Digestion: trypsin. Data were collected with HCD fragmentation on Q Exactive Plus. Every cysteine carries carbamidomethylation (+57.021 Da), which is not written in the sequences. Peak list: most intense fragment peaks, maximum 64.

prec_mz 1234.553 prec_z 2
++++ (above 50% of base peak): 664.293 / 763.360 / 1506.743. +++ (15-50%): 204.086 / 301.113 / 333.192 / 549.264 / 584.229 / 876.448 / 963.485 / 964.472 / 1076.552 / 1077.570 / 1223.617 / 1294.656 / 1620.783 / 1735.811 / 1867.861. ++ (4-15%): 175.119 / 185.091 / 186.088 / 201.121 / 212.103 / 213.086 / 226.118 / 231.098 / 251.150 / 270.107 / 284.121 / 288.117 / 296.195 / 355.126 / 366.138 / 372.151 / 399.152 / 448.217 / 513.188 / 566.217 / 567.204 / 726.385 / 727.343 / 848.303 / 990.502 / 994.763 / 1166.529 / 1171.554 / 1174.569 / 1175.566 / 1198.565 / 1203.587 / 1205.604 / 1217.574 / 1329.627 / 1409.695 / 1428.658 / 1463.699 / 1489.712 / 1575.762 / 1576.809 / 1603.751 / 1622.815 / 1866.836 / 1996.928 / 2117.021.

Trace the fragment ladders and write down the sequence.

Neutral mass 2467.091 Da (precursor m/z 1234.553, 2+).

Starting from water plus a proton (19.018), the y series reads from the C-terminus:
y2 333.192: +314.174 = a gap, perhaps K + W
y3 448.217: +115.025 = D
y4 549.264: +101.047 = T
y5 664.293: +115.029 = D
y6 763.360: +99.067 = V
y7 876.448: +113.088 = L/I
y8 963.485: +87.037 = S
y9 1076.552: +113.067 = L/I
y10 1223.617: +147.065 = F
y11 1294.656: +71.039 = A
y12 1409.695: +115.039 = D
y13 1506.743: +97.048 = P
y14 1620.783: +114.040 = N
y15 1735.811: +115.028 = D
y16 1866.836: +131.025 = M
Remaining mass between the last y ion and MH+: 601.26 = a stretch of undetermined residues

The b series is read from the N-terminus and starts from a proton (1.007):
b2 186.088: +185.081 = a gap, perhaps A + N, or G + Q
b3 301.113: +115.025 = D
b4 372.151: +71.038 = A
b 848.303: +476.152 = a stretch of undetermined residues

The complement of y 1866.836 lies 230.12 from b 372.151: a gap, perhaps M + V

The steps fix [185.081 Da]DA[230.12 Da]MDNPDAFLSLVDTD[314.174 Da], where a mass stands for residues that they leave open. L stands for leucine or isoleucine, which have the same mass.

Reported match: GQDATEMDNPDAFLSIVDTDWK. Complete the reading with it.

185.081 Da is GQ, whose residues add up to 185.080.
230.12 Da is TE, whose residues add up to 230.090.
314.174 Da is WK, whose residues add up to 314.174.
Peptide mass: 2467.085 Da (calculated).

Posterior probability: 99%
Explained peaks: PD-CO internal = 185.091; b2 = 186.088; LS internal = 201.121; NP internal = 212.103; PD internal = 213.086; TE internal = 231.098; DAT-H2O internal = 270.107; PDA internal = 284.121; DAT internal = 288.117; b3 = 301.113; y2 = 333.192; b4-NH3 = 355.126; b4 = 372.151; y3 = 448.217; y4 = 549.264; b6-H2O = 584.229; y5 = 664.293; y6 = 763.360; b8 = 848.303; y7 = 876.448; y8 = 963.485; y9 = 1076.552; y10-H2O = 1205.604; y10 = 1223.617; y11 = 1294.656; y12 = 1409.695; y13-NH3 = 1489.712; y13 = 1506.743; y14-NH3 = 1603.751; y14 = 1620.783; y15 = 1735.811; y16 = 1866.836